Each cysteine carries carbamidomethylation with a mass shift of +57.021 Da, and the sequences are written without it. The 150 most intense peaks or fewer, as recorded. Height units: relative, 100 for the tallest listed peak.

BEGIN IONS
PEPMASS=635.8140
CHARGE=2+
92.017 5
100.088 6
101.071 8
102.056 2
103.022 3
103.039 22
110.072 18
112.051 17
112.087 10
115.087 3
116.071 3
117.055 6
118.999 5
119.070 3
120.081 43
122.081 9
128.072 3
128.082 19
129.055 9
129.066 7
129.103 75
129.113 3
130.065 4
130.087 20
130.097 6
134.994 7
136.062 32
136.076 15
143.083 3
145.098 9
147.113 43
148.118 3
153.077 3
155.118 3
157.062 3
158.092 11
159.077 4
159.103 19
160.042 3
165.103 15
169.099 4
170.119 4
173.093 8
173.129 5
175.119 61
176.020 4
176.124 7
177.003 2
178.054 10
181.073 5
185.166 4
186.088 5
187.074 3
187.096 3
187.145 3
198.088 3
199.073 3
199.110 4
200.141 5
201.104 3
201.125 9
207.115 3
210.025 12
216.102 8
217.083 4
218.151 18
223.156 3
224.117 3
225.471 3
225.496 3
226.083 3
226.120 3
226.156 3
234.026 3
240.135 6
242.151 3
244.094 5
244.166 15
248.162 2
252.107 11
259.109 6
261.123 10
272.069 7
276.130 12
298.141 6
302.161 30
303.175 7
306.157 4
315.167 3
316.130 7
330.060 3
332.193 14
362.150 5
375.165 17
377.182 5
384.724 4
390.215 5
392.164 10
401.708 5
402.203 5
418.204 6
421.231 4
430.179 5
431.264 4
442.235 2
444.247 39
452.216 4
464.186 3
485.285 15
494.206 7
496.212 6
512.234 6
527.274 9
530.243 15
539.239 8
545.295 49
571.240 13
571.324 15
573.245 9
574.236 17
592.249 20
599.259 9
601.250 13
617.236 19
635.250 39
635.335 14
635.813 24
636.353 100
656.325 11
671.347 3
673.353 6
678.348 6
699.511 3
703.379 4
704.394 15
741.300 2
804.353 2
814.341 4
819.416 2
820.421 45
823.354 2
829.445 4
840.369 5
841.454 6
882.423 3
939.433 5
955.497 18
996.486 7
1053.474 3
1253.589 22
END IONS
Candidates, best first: {"WENHSSVVNAK": "confident, 99%"}
Elemental formula: C55H83N17O18
Calculated mass: 1269.6102 Da
Precursor error: +2.6 ppm
Matched intensity: 20%
Bond coverage: 8 of 10
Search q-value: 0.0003
Organism: Saccharomyces cerevisiae
Precursor neutral mass: 1269.613 Da
Assigned peaks: imm. E 102.056, imm. H 110.072, y1-H2O+ 129.103, y1-NH3+ 130.087, y1+ 147.113, y1+ M+1 148.118, y2-H2O+ 200.141, y2-NH3+ 201.125, y2+ 218.151, y3-NH3+ 315.167, b2+ 316.130, y3+ 332.193, b6-H2O++ 362.150, y8++ 421.231, y4+ 431.264, precursor++ 635.813, y7+ 704.394, b6+ 741.300, b7+ 840.369, y8+ 841.454, b8+ 939.433, y9+ 955.497, b9+ 1053.474

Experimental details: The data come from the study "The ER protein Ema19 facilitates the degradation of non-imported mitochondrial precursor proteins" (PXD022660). Species in the dataset: Chlamydomonas reinhardtii and Saccharomyces cerevisiae. Experimental condition: material: cell lysate; medium: full medium with 2% glucose; extract: GFP-Trap co-immunoprecipitation, on-bead tryptic digest. Digestion protease: trypsin. The instrument used was Q Exactive HF. Note that fragments of known charge are reported as if singly charged.